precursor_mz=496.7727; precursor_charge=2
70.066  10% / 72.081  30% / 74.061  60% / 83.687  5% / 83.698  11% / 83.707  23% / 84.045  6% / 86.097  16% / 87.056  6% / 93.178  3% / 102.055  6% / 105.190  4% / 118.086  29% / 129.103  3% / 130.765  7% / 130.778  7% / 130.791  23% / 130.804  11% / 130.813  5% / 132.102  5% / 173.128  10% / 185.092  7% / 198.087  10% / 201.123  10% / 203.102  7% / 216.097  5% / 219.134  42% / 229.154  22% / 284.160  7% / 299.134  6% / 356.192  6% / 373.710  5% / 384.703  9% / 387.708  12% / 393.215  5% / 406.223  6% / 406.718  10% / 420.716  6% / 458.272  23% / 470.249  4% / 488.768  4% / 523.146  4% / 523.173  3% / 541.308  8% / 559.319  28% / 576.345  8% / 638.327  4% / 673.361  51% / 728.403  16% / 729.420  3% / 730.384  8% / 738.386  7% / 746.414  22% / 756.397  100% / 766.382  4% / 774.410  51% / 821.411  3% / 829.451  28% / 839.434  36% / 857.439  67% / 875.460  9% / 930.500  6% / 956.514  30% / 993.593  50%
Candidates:
1. TRSITNTTV [confident]
Calculated monoisotopic mass: 991.5298 Da; Bond coverage: 5 of 8; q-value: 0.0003; Taxon: Homo sapiens; Measured neutral mass: 991.531 Da; Residues the ladder does not order: T1-I4
Matched peaks:
72.081,immonium V
74.061,a1
86.097,immonium L/I
87.056,immonium N
118.086,y1
185.092,int TT-18
198.087,int TN-18
201.123,y2-18
203.102,int TT
216.097,int TN
219.134,y2
387.708,b7^2
458.272,b4
541.308,b5-18
559.319,b5
673.361,b6
746.414,a7
756.397,b7-18
774.410,b7
857.439,b8-18
875.460,b8

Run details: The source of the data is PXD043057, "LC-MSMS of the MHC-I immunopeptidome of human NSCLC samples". Species sampled: Homo sapiens. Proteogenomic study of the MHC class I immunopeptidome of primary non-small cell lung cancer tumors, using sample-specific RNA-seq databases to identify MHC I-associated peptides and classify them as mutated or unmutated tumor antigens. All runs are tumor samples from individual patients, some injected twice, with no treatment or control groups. Proteolytic digestion was not part of the sample preparation. The mass spectrometer was orbitrap.